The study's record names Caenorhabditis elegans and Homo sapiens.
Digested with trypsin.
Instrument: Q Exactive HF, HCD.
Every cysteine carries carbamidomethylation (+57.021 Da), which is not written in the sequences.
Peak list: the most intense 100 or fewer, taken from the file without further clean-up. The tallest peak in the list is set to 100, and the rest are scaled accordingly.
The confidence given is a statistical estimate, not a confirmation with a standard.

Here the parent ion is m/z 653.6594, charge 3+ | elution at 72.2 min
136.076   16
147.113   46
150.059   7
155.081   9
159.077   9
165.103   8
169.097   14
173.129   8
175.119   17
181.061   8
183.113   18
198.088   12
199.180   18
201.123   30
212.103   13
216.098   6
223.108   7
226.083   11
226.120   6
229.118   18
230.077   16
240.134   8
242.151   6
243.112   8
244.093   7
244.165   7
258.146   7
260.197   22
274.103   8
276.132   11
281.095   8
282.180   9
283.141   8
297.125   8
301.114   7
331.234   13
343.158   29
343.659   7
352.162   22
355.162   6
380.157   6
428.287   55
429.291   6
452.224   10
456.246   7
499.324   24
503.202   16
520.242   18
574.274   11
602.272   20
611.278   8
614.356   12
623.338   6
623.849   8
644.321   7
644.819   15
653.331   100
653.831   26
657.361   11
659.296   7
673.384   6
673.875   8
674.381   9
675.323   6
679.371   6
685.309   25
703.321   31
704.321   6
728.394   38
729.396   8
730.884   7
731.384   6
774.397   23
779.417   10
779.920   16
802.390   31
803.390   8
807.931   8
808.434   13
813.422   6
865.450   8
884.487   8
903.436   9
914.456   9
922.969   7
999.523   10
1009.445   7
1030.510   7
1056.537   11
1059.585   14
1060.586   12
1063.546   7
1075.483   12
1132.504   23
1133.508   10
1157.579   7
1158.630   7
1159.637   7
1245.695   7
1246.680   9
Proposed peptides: {"RGECVTVTGDGVNDAPALK": "near certain, 99%"}
PTMs: only the fixed ones | Calculated monoisotopic mass: 1957.9527 Da | Error: +1.9 ppm | Matched intensity: 46% | Neutral mass: 1957.956 Da | Residues the ladder does not order: R1-C4, G9-D10
Assigned peaks:
147.113,y1
230.077,GDG internal
240.134,APA internal
258.146,VTG internal
260.197,y2
274.103,TGD internal
282.180,PAL internal
301.114,NDA internal
331.234,y3
343.158,b6-18^2
343.659,b6-18^2 13C
352.162,b6^2
355.162,DAPA internal
428.287,y4
429.291,y4 13C
452.224,b8^2
499.324,y5
503.202,b4
574.274,a5
602.272,b5
614.356,y6
675.323,a6
685.309,b6-18
703.321,b6
704.321,b6 13C
728.394,y7
729.396,y7 13C
774.397,a7
802.390,b7
803.390,b7 13C
884.487,y9
903.436,b8
1056.537,y11
1075.483,b10
1132.504,b11
1133.508,b11 13C
1157.579,y12